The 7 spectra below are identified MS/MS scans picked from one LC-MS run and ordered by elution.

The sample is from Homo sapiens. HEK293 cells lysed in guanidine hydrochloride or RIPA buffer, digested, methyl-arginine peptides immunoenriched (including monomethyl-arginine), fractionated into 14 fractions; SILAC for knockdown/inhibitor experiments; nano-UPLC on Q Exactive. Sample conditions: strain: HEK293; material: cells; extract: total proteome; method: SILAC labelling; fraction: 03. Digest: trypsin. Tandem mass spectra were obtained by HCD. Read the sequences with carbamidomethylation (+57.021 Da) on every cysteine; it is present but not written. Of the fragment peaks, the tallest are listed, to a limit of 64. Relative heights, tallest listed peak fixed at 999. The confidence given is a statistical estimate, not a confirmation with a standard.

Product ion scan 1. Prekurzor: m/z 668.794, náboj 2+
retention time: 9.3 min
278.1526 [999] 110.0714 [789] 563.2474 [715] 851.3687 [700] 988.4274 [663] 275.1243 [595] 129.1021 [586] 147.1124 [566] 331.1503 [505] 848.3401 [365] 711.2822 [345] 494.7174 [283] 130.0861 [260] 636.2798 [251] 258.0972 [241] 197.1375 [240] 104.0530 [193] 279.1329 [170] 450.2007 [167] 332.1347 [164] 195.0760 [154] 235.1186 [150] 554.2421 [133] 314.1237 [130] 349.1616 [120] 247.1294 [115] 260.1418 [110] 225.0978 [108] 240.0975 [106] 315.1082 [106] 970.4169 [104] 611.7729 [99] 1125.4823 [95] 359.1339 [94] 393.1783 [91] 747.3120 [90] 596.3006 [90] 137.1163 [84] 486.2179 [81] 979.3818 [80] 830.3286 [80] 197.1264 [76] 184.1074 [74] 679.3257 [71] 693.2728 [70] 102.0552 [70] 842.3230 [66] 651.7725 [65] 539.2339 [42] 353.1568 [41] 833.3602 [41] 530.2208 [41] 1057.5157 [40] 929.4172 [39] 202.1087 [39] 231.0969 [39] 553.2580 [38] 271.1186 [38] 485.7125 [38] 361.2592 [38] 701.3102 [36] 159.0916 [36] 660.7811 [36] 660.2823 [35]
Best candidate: NPHHSQWGDMK (prob. 99%)
Explained intensity: 78%
From protein: DNA repair protein complementing XP-A cells (XPA, P23025)
Location: 169-179
Neutral mass: 1335.573 Da
Fragment assignments:
- 278.15: y2
- 110.07: immonium H
- 563.25: y9++
- 851.37: y7
- 988.43: y8
- 275.12: int HH
- 129.10: y1-H2O
- 147.11: y1
- 331.15: b3-H2O
- 494.72: y8++
- 130.09: y1-NH3
- 636.28: y5
- 104.05: immonium M
- 450.20: y4
- 332.13: b3-NH3
- 195.08: b2-NH3
- 235.12: int PH
- 554.24: y9-H2O++
- 349.16: b3
- 247.13: int HH-CO
- 260.14: y2-H2O
- 225.10: int HS
- 970.42: y8-H2O
- 611.77: y10++
- 1125.48: y9
- 359.13: int WGD
- 393.18: y3
- 747.31: y6-NH3
- 486.22: b4
- 184.11: a2
- 539.23: int HSQW
- 353.16: int HSQ
- 833.36: y7-H2O
- 530.22: b9++
- 485.71: y8-H2O++
- 701.31: b6
- 159.09: immonium W
- 660.78: precursor-NH3++ iso1
- 660.28: precursor-NH3++

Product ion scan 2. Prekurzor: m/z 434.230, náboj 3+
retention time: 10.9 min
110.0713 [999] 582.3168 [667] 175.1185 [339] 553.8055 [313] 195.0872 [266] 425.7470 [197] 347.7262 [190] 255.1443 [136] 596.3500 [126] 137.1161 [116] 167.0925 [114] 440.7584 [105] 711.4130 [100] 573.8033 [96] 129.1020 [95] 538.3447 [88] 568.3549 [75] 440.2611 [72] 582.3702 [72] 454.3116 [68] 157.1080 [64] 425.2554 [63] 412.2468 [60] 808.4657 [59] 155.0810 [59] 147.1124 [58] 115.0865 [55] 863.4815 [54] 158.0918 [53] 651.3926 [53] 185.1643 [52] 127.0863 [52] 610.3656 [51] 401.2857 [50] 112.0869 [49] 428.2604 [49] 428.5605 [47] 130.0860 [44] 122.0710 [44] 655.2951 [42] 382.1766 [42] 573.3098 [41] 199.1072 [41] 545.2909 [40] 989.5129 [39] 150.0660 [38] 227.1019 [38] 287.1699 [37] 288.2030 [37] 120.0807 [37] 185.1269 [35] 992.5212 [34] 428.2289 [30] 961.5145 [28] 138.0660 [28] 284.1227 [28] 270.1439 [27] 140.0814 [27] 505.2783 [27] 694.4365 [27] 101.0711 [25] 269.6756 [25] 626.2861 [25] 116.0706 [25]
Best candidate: HGPEADRHLLR (prob. 90%)
Explained intensity: 66%
From protein: CCR4-NOT transcription complex subunit 1 (CNOT1, A5YKK6)
Location: 39-49
Neutral mass: 1299.668 Da
Fragment assignments:
- 110.07: immonium H
- 582.32: y10++
- 175.12: y1
- 553.81: y9++
- 195.09: b2
- 347.73: y5++
- 167.09: a2
- 440.76: y7++
- 573.80: y10-NH3++
- 538.34: y4
- 157.11: y1-H2O
- 155.08: int GP
- 863.48: y7-NH3
- 158.09: y1-NH3
- 127.09: int GP-CO
- 401.29: y3
- 112.09: immonium R-NH3
- 428.56: precursor-NH3+++
- 382.18: b7++
- 573.31: y10-H2O++
- 199.11: int PE-CO
- 545.29: y9-NH3++
- 227.10: int PE
- 288.20: y2
- 992.52: y8-NH3
- 428.23: precursor-H2O+++
- 284.12: int GPE
- 505.28: y8++
- 269.68: y4++

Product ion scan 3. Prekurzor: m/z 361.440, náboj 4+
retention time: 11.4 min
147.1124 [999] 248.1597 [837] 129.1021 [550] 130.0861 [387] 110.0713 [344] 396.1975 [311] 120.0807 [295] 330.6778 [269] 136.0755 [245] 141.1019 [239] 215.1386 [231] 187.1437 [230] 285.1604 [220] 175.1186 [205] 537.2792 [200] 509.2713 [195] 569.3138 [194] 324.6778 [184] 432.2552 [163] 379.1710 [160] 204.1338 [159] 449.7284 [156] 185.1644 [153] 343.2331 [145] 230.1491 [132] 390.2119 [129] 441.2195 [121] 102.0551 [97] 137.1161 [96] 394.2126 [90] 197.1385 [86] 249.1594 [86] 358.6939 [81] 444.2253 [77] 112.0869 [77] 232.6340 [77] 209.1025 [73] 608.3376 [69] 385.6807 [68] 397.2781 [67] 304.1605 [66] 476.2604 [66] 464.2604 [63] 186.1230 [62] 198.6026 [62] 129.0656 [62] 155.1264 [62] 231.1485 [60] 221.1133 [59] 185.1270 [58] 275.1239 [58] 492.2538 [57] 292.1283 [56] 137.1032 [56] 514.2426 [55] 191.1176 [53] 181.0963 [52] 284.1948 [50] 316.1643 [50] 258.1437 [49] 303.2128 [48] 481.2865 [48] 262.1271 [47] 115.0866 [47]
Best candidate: EQRLEAFHERK (prob. 90%)
Explained intensity: 42%
From protein: Scaffold attachment factor B2 (SAFB2, Q14151)
Location: 648-658
Neutral mass: 1441.731 Da
Fragment assignments:
- 147.11: y1
- 129.10: y1-H2O
- 130.09: y1-NH3
- 110.07: immonium H
- 396.20: b3-H2O
- 120.08: immonium F
- 285.16: y4++
- 569.31: y4
- 432.26: y3
- 449.73: y7-H2O++
- 102.06: a1
- 394.21: y6++
- 358.69: y5++
- 112.09: immonium R-NH3
- 198.60: b3-H2O++
- 258.14: y8++++
- 303.21: y2

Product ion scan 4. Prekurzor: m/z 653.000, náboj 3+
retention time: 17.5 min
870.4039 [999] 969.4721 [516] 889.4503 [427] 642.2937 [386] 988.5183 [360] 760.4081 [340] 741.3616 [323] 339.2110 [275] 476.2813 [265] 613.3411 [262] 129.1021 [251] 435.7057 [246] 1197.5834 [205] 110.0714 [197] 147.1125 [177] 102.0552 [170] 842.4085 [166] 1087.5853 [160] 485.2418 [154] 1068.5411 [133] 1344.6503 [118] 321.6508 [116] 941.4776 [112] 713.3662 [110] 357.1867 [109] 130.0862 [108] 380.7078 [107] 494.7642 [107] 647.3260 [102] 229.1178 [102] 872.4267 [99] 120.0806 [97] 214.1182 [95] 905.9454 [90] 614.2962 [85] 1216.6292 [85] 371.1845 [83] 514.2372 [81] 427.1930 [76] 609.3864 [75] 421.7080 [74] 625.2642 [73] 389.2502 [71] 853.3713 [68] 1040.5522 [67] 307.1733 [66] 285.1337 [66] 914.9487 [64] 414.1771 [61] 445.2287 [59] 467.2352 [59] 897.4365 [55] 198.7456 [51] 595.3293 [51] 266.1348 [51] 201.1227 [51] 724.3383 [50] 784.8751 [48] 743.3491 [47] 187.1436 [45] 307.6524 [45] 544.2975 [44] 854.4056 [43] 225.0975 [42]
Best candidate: NNREQVEVVEFHSNKK (prob. 99%)
Explained intensity: 90%
From protein: 40S small subunit processome assembly factor 1 (FSAF1, Q8NDD1)
Location: 123-138
Neutral mass: 1955.978 Da
Fragment assignments:
- 870.40: b7
- 969.47: b8
- 889.45: y7
- 642.29: b5
- 988.52: y8
- 760.41: y6
- 741.36: b6
- 476.28: y4
- 613.34: y5
- 129.10: y1-H2O
- 435.71: b7++
- 1197.58: b10
- 110.07: immonium H
- 147.11: y1
- 102.06: immonium E
- 842.41: a7
- 1087.59: y9
- 485.24: b8++
- 1068.54: b9
- 1344.65: b11
- 321.65: b5++
- 941.48: a8
- 713.37: a6
- 130.09: y1-NH3
- 380.71: y6++
- 494.76: y8++
- 647.33: precursor-NH3+++
- 229.12: int VE
- 872.43: y7-NH3
- 120.08: immonium F
- 905.95: b15++
- 614.30: a5
- 1216.63: y10
- 371.18: b6++
- 514.24: b4
- 427.19: b7-NH3++
- 625.26: b5-NH3
- 389.25: y3
- 853.37: b7-NH3
- 1040.55: a9
- 307.17: y5++
- 285.13: int FH
- 414.18: int EFH
- 445.23: y7++
- 467.24: int HSNK
- 897.44: b15-NH3++
- 595.33: y5-H2O
- 201.12: int VE-CO
- 724.34: b6-NH3
- 784.88: b13++
- 544.30: y9++
- 225.10: int HS

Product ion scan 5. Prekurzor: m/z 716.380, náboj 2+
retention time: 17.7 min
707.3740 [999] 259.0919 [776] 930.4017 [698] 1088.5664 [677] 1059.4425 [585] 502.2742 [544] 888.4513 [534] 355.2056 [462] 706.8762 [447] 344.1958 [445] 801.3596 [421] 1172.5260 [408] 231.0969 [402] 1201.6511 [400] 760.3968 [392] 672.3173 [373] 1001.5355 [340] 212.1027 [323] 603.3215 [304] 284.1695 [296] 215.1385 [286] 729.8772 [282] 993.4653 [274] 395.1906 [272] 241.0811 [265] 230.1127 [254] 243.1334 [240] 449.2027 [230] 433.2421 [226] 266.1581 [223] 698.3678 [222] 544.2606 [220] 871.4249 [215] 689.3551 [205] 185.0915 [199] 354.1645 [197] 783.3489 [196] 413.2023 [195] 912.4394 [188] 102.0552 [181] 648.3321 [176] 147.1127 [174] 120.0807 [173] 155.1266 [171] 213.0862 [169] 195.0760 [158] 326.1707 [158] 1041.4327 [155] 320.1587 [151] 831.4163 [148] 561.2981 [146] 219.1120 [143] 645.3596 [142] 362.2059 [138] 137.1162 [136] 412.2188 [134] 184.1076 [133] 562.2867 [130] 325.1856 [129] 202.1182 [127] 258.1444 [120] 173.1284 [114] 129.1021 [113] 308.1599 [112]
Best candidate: QTLSLQAQREEK as its M+1 isotope (prob. 90%)
Explained intensity: 36%
From protein: WASH complex subunit 2C (WASHC2C, Q9Y4E1)
Location: 591-602
Neutral mass: 1430.745 Da (M+1 peak)
Fragment assignments:
- 707.37: precursor-NH3++
- 1088.57: y9
- 888.45: y7
- 706.88: precursor-H2O++
- 1201.65: y10
- 760.40: y6
- 1001.54: y8
- 212.10: b2-H2O
- 230.11: b2
- 871.42: y7-NH3
- 689.36: y5
- 413.20: b4-NH3
- 102.06: immonium E
- 147.11: y1
- 213.09: b2-NH3
- 326.17: b3-NH3
- 561.30: y4
- 412.22: b4-H2O
- 325.19: b3-H2O
- 202.12: a2
- 258.14: y2-H2O
- 129.10: y1-H2O

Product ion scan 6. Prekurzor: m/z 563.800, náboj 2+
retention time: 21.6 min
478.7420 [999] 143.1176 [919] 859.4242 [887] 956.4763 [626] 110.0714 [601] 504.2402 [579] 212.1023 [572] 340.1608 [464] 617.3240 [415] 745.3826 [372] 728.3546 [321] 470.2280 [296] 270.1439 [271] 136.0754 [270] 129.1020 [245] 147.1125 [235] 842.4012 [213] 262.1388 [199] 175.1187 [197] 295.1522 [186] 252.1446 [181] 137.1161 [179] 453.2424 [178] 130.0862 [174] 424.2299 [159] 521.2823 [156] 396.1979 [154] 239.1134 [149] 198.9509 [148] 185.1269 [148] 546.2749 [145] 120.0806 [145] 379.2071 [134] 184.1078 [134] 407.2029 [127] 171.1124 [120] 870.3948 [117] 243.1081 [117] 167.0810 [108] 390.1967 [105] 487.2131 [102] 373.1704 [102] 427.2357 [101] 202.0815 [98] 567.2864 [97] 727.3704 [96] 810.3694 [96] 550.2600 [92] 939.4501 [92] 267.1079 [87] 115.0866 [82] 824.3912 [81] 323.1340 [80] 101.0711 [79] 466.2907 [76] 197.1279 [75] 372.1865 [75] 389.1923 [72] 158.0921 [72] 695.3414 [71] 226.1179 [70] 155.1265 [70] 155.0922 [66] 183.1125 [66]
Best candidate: GIPNQLNQDK (prob. 90%)
Explained intensity: 65%
From protein: SCL-interrupting locus protein (STIL, Q15468)
Location: 487-496
Neutral mass: 1125.585 Da
Fragment assignments:
- 478.74: y8++
- 143.12: a2
- 859.42: y7
- 956.48: y8
- 504.24: y4
- 212.10: int PN
- 340.16: int PNQ
- 617.32: y5
- 745.38: y6
- 728.35: y6-NH3
- 470.23: y8-NH3++
- 129.10: y1-H2O
- 147.11: y1
- 842.40: y7-NH3
- 262.14: y2
- 453.24: int IPNQ
- 130.09: y1-NH3
- 184.11: int PN-CO
- 171.11: b2
- 243.11: int NQ
- 390.20: y3
- 487.21: y4-NH3
- 373.17: y3-NH3
- 567.29: int PNQLN
- 727.37: y6-H2O
- 939.45: y8-NH3
- 101.07: immonium Q
- 372.19: y3-H2O
- 695.34: int PNQLNQ

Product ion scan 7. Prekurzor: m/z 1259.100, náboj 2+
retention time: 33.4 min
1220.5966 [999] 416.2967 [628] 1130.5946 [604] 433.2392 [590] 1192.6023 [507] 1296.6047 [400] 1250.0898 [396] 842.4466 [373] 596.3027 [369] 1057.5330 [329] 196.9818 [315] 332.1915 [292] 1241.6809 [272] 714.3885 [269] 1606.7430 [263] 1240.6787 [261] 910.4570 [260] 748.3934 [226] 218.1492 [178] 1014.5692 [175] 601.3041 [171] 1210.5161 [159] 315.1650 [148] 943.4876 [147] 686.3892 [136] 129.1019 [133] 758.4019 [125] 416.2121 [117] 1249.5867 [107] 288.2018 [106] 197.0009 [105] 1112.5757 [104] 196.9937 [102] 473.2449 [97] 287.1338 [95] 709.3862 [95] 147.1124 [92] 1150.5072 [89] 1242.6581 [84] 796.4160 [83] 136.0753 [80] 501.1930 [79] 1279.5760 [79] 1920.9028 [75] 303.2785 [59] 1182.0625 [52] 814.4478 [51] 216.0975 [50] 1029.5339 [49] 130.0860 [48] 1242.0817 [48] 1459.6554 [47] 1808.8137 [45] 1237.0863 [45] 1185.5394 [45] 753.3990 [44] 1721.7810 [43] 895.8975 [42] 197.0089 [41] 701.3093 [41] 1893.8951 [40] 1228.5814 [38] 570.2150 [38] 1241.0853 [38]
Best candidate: ARSSAQLQTNYPSSDNSLYTNAK as its M+1 isotope (prob. 90%)
Explained intensity: 65%
From protein: Protein max (MAX, P61244)
Location: 105-127
Neutral mass: 2516.185 Da (M+1 peak)
Fragment assignments:
- 1220.60: b11
- 433.24: y4
- 1192.60: a11
- 1296.60: y12
- 1250.09: precursor-NH3++
- 842.45: b8
- 596.30: y5
- 1057.53: b10
- 332.19: y3
- 714.39: b7
- 1606.74: b15
- 910.46: y8
- 218.15: y2
- 601.30: b6
- 315.17: y3-NH3
- 943.49: b9
- 686.39: a7
- 129.10: y1-H2O
- 416.21: y4-NH3
- 1249.59: precursor-H2O++
- 473.24: b5
- 287.13: int SAQ
- 709.39: y6
- 147.11: y1
- 796.42: y7
- 136.08: immonium Y
- 501.19: int PSSDN
- 1279.58: y12-NH3
- 1920.90: b18
- 814.45: a8
- 216.10: int TN
- 1029.53: a10
- 130.09: y1-NH3
- 1459.66: y13
- 1185.54: b22++
- 895.90: b17-NH3++